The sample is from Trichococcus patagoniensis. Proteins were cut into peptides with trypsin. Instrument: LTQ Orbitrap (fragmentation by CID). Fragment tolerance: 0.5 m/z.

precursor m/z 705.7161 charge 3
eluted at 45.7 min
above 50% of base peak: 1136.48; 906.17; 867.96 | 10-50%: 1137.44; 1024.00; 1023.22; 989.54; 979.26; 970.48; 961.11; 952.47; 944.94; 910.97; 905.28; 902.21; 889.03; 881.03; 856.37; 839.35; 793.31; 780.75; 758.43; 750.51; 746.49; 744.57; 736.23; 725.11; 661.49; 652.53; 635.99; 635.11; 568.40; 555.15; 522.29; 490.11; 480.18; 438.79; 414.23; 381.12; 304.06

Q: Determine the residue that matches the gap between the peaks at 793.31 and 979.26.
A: The residue matching the gap of 185.95 is tryptophan (W), residue mass 186.08.

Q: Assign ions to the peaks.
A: 381.12 [y3] | 480.18 [y4] | 490.11 [y9²⁺] | 555.15 [b5] | 725.11 [b7] | 736.23 [y7] | 780.75 [y15²⁺] | 793.31 [y8] | 867.96 [b17²⁺] | 881.03 [y17²⁺] | 944.94 [y18²⁺] | 979.26 [y9] | 1023.22 [b10] | 1136.48 [b11] | 1137.44 [b11+i]

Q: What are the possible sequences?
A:
* LIQEAGLQGLIWGGAQVSM(+15.99)K, very strong, 99%